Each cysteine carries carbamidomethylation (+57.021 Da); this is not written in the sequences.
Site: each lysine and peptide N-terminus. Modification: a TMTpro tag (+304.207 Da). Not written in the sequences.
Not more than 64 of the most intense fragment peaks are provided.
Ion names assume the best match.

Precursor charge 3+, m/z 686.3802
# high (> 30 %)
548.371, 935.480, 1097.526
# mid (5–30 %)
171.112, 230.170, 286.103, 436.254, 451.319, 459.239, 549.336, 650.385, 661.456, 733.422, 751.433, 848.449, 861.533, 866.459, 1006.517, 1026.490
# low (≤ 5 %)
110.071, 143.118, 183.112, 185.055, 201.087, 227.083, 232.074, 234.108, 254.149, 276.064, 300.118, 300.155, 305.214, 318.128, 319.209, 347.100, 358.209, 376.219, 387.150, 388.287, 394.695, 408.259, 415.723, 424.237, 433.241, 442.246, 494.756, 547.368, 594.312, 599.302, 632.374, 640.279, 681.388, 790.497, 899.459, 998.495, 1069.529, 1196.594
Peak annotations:
451.319  y1 +K
548.371  y2 +P
661.456  y3 +L
790.497  y4 +E
861.533  y5 +A
436.254  b1 +M
549.336  b2 +L
650.385  b3 +T
751.433  b4 +T
866.459  b5 +D
1026.490  b6 +C
1097.526  b7 +A
1196.594  b8 +V
632.374  b3-H2O
733.422  b4-H2O
848.449  b5-H2O
408.259  a1
998.495  a6
1069.529  a7
143.118  int(AV-CO)
171.112  int(AV)
201.087  int(AE)
232.074  int(CA)
276.064  int(DC)
300.118  int(TTD-H2O)
300.155  int(VAE)
318.128  int(TTD)
347.100  int(DCA)
305.214  cleaved tag
Best match: MLTTDCAVAELPK
Assignment confidence: 0.99
Molecular formula: C77[13C]14H155N17[15N]4O27S2
Monoisotopic mass: 2056.1194 Da
Explained intensity: 71%
Backbone bonds with an ion: 12 of 12
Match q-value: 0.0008
Specificity: one end was not made by the enzyme

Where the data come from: Digestion was done with trypsin. The instrument in this experiment was Orbitrap Exploris 480. Note that fragments of known charge are reported as if singly charged.